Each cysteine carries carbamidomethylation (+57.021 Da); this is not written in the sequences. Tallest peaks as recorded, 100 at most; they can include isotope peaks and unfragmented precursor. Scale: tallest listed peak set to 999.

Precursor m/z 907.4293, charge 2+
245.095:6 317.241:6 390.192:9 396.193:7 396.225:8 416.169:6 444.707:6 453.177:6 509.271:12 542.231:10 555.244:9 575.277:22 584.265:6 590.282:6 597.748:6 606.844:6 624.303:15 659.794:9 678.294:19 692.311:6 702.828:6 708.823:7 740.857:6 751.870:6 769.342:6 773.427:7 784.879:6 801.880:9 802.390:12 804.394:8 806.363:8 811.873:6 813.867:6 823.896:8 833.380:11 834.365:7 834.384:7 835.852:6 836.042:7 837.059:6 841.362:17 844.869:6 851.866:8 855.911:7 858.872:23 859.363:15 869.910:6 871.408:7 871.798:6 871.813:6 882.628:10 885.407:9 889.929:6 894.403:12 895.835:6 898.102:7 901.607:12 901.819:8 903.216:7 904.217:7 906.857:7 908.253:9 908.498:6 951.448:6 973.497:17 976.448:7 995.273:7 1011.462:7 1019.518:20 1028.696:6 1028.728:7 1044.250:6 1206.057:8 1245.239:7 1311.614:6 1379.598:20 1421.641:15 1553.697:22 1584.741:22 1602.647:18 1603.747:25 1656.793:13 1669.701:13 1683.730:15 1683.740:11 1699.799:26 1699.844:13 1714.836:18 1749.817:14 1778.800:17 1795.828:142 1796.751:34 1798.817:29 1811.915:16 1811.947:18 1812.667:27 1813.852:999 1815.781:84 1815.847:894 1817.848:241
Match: NPTNNHYGIIDANENK
Certainty: good, 90%
Molecular formula: C76H116N24O28
Calculated mass: 1812.8391 Da
Backbone bonds with an ion: 8 of 15
Source protein: WG repeat-containing protein (D1632_02170, A0A3M7LFD6)
Position in protein: 225-240
Measured neutral mass: 1812.844 Da
Order not fixed by the main ion series: T3-H6, G8-I9, I10-D11, A12-E14
Peak annotations: 1813.852 prec; 1699.799 y15; 1553.697 b14; 1584.741 y14-H2O; 575.277 y5; 678.294 b6; 841.362 b7; 973.497 y9; 801.880 y14++; 1011.462 b9; 834.365 b15++

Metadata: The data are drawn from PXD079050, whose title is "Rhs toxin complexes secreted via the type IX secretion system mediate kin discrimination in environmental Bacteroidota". Sample organism: Chryseobacterium nematophagum. Conditions of this sample: material: culture supernatant (secreted proteins); time: overnight culture; extract: TCA precipitation. enzyme=trypsin. MS instrument: timsTOF HT.